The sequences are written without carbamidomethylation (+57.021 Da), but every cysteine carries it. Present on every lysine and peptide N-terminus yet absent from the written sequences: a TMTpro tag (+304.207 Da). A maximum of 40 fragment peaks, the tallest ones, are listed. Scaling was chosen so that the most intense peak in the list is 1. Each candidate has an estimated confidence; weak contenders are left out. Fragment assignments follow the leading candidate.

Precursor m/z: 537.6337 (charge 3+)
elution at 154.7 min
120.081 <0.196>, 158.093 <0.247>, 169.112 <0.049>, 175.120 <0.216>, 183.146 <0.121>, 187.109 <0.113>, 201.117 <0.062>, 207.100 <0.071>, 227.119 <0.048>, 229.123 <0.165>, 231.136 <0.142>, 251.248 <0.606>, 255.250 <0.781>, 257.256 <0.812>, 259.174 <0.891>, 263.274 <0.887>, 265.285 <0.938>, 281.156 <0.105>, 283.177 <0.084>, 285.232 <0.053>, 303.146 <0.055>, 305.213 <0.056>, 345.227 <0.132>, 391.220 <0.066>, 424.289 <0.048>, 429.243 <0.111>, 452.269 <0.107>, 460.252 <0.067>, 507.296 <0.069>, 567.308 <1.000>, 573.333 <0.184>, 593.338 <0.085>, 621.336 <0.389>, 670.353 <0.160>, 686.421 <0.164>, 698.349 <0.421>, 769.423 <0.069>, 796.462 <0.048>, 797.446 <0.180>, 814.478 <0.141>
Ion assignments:
- 567.308: b2
- 698.349: b3
- 158.093: y1-NH3
- 175.120: y1
- 120.081: Imm-F
- 573.333: y5
- 797.446: y7-NH3
- 686.421: y6
- 670.353: a3
- 814.478: y7
- 345.227: y3
- 460.252: y4
- 305.213: intact tag
- 796.462: y7-H2O
- 424.289: a1
Leading candidate: FDMVQLIDVAR [very high, 99%]
Calculated monoisotopic mass: 1609.8823 Da
Precursor mass error: -1.8 ppm
Intensity explained: 32%
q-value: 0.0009
Observed mass: 1609.879 Da
Residues the ladder does not order: F1-D2, V9-A10

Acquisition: The sample analysed here came from Cricetulus griseus. Conditions of this sample: run type: fraction series; strain: CHO-K1 GS; material: cells; extract: tryptic peptides, high pH reversed-phase fraction; fraction: fraction 3. The sample was digested using trypsin. Recorded on timsTOF Pro.